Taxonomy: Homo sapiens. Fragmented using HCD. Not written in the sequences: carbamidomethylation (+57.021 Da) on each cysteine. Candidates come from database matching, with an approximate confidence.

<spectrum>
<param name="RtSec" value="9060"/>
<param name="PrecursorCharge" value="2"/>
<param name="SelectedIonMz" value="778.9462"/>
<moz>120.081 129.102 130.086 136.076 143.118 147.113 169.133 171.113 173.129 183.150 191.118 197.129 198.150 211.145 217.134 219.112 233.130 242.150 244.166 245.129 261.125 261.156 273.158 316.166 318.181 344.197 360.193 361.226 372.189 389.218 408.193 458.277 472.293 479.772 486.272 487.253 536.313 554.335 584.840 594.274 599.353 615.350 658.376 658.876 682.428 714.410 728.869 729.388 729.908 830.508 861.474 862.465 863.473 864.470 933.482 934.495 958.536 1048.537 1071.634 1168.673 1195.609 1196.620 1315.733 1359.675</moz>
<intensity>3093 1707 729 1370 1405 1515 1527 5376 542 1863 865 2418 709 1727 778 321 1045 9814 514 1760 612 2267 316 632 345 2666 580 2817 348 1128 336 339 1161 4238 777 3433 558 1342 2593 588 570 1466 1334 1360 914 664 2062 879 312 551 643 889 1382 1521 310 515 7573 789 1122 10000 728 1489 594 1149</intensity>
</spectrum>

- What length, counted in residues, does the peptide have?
  Its length is 14 residues.

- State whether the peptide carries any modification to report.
  No reportable modification.

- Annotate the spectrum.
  [(120.081, "immonium F"), (129.102, "y1-H2O"), (130.086, "y1-NH3"), (143.118, "a2"), (147.113, "y1"), (171.113, "b2"), (183.150, "internal PL-CO"), (191.118, "internal AF-CO"), (211.145, "internal PL"), (217.134, "internal FP-CO"), (219.112, "internal AF"), (242.150, "b3"), (245.129, "internal FP"), (261.156, "y2"), (316.166, "internal AFP"), (344.197, "internal PFV"), (361.226, "a4"), (372.189, "y3-H2O"), (389.218, "b4"), (458.277, "a5"), (472.293, "internal PFVK"), (479.772, "y8++"), (486.272, "b5"), (487.253, "y4"), (536.313, "y9++"), (554.335, "internal PLPFV"), (584.840, "y10++"), (599.353, "b6"), (615.350, "y5"), (658.376, "y11++"), (658.876, "y11++ isotope"), (682.428, "internal PLPFVK"), (714.410, "y6"), (861.474, "y7"), (958.536, "y8"), (1168.673, "y10"), (1315.733, "y11")]

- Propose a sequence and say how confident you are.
  VAAFPLPFVKPENK
Confidence: confident

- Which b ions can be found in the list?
  b2, b3, b4, b5 and b6.

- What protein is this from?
  Glycine dehydrogenase (decarboxylating), mitochondrial (GLDC, P23378), residues 968 to 981.

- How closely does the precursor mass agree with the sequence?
  The mass error is +1.0 ppm, as the calculated m/z is 778.9454.

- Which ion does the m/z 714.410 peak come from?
  You are looking at y6 at m/z 714.410, which corresponds to the last 6 residues (VKPENK), charge 1+.